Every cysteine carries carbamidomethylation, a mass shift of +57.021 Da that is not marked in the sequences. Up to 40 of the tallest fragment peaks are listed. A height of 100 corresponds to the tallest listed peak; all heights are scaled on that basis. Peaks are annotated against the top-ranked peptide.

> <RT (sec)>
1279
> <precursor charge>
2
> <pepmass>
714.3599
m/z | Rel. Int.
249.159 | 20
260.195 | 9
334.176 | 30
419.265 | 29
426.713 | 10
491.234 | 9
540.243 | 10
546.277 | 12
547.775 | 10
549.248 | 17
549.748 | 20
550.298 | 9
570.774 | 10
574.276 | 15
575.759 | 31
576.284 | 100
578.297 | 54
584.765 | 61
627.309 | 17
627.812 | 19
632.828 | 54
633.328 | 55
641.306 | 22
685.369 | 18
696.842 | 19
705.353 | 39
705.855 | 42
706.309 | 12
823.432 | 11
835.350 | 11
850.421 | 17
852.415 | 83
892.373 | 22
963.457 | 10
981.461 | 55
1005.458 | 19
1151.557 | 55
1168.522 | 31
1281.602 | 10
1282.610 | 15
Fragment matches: none made
Likeliest peptide: no reliable match
Observed mass: 1426.705 Da

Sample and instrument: Taxon: Adineta vaga. Conditions of this sample: material: whole animal soluble protein extract. Protease used: trypsin. Instrument for these spectra: timsTOF Pro.